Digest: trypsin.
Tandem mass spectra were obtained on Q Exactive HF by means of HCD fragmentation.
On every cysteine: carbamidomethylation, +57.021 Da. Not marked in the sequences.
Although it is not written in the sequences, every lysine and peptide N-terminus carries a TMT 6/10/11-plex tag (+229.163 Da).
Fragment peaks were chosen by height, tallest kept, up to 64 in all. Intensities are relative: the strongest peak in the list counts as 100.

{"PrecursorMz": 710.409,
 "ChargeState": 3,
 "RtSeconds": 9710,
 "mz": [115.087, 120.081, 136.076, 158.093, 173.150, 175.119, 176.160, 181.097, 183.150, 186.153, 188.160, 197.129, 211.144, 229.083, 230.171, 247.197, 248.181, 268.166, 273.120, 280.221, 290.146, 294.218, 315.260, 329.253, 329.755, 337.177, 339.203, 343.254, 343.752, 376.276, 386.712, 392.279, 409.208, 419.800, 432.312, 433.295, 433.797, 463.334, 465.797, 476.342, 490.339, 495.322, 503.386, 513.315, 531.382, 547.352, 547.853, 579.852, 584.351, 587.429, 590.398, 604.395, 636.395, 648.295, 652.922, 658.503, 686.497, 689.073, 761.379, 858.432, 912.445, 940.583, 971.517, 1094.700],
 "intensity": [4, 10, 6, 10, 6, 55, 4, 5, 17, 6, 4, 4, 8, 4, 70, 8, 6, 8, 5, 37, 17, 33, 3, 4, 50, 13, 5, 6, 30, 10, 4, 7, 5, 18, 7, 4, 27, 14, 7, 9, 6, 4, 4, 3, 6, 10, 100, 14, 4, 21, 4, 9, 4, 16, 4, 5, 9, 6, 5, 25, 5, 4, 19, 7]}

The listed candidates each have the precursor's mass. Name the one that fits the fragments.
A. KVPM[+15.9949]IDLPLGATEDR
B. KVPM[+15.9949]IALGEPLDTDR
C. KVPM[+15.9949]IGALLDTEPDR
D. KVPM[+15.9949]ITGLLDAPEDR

Selected: A, KVPM[+15.9949]IDLPLGATEDR. For the b and y ions, the match counts are 14 for A, 8 for B, 8 for C and 8 for D.

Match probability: 0.99
Peak assignments:
y1-NH3 158.093
y1 175.119
whole tag 230.171
int PLG 268.166
y2-NH3 273.120
y2 290.146
b1++ 294.218
int PLGA 339.203
b2++ 343.752
b3++ 392.279
b4++ 465.797
b6++ 579.852
b1 587.429
b7++ 636.395
y6 648.295
a2 658.503
b2 686.497
precursor-CH4SO+++ 689.073
y7 761.379
y8 858.432
y9 971.517
b6-CH4SO 1094.700